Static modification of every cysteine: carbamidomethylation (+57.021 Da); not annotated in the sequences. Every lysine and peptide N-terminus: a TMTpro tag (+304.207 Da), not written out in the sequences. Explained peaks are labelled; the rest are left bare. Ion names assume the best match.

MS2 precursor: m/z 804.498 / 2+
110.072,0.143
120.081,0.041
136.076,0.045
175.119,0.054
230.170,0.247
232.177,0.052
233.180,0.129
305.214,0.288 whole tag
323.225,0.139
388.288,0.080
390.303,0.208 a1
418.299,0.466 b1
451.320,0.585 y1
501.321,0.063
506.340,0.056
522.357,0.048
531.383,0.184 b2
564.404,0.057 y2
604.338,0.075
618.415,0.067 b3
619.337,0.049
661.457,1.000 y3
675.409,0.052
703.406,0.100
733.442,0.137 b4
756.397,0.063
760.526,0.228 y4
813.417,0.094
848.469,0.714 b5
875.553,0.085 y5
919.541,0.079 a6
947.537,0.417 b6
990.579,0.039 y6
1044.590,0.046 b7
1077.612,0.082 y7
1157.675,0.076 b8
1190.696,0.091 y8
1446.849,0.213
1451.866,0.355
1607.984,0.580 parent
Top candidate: ILSDDVPIK [firm, 99%]
Elemental formula: C61[13C]14H128N12[15N]4O21 | Calculated monoisotopic mass: 1606.9791 Da | Explained intensity: 72% | Cleavages seen: 8 of 8 | Protein: UV excision repair protein RAD23 (RAD23A, A0A9F2R014) | Neutral mass: 1606.981 Da | Order taken from the database: none

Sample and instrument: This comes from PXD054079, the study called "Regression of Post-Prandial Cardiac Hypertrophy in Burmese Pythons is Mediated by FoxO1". Sample species: Python bivittatus. Recorded for this sample: material: heart ventricle tissue; mixed: pooled feeding timepoints (TMT multiplex). Proteolysis was carried out with trypsin. MS used: Q Exactive HF-X. Note that fragments of known charge are reported as if singly charged.